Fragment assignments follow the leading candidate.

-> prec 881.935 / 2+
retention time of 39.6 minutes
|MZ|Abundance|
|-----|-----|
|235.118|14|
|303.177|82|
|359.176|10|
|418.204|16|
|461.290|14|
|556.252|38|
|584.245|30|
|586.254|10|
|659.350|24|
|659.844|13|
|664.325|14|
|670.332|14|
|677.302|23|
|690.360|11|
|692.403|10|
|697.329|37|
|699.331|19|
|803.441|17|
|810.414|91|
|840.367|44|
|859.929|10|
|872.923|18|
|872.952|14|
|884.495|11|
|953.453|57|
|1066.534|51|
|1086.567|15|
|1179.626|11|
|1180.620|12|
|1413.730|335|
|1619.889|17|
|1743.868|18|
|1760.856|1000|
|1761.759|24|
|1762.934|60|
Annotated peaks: 303.177 [y2+ +QR]; 418.204 [y3+ +D]; 677.302 [y5+ +C(+57.02)V]; 840.367 [y6+ +Y]; 953.453 [y7+ +L]; 1066.534 [y8+ +I]; 1179.626 [y9+ +L]; 1413.730 [y11+ +PH]; 584.245 [b5+]; 697.329 [b6+ +L]; 810.414 [b7+ +I]; 1086.567 [b9+ +LY]; 664.325 [b11-H2O++]; 556.252 [a5+]; 872.923 [precursor-H2O++]; 461.290 [int PHLI]; 1180.620 [y9+ 13C]
Suggested sequence: SFDPHLILYC(+57.02)VDQR, probability 99%
Modifications: carbamidomethylation on C10
Matched intensity: 41%
Source protein: Arginine--tRNA ligase (argS, B8H4W0)
Stretches of unproven order: S1-D3, P4-H5, C10-V11, Q13-R14

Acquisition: The analysed material came from Caulobacter vibrioides NA1000. Sample conditions: strain: NA1000; material: whole cells. The protein sample was treated with trypsin for digestion. These spectra were measured on timsTOF Pro.